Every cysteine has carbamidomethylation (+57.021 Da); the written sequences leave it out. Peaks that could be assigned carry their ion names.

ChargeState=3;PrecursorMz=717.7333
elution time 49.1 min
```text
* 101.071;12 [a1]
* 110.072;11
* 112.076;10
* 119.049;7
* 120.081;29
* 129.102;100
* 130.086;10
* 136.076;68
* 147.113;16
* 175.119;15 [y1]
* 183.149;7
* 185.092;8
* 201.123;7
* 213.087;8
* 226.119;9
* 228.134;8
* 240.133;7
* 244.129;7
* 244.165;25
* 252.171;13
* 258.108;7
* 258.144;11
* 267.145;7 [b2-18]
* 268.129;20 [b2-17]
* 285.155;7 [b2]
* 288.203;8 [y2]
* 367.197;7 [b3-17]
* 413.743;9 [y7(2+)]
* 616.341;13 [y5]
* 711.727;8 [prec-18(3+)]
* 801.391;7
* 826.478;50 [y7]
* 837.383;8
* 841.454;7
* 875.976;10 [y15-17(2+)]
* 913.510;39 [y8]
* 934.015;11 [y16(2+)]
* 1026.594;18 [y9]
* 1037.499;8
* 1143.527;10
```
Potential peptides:
* QK[+27.9949]VQELQDKLSPLAQELR: unlikely
* [+27.9949]-QKVQELQDKLSPLAQELR: unlikely
Precursor neutral mass: 2150.178 Da

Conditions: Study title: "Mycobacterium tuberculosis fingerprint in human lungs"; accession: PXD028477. The study covers Homo sapiens and Mycobacterium tuberculosis H37Rv. The digesting enzyme was trypsin. MS used: Q Exactive HF-X.